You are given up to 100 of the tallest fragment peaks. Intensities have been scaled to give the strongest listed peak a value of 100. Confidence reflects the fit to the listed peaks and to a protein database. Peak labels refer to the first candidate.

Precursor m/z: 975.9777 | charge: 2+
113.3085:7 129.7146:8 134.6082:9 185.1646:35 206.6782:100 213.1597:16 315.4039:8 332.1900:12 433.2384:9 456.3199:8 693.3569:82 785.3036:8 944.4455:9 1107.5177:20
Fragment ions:
332.19: y3
433.24: y4
693.36: y6
1107.52: y10
213.16: b2
185.16: a2
Match: VLESGATWLEGDPYTGQK
Assignment confidence: high, 90%
Modifications: none | Matched intensity: 53% | Cleavages seen: 5 of 17 | Taxon: Pyrococcus furiosus | Observed mass: 1949.941 Da | Order not shown by the fragments: V1-L2, E3-W8, L9-D12, P13-Y14, G16-K18

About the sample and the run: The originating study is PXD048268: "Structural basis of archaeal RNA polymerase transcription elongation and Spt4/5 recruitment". The biological material was derived from Pyrococcus furiosus. Sample details: strain: HisOnly; material: His-tag affinity eluate from cell lysate; genotype: plasmid expressing 6xHis-tag only; treatment: pulldown bait: His-tag only (control); time: 12 hours growth; medium: half-strength SME with yeast extract, peptone, pyruvate; setting: 95 °C, anaerobic. Enzyme: trypsin. Source instrument: Q Exactive HF.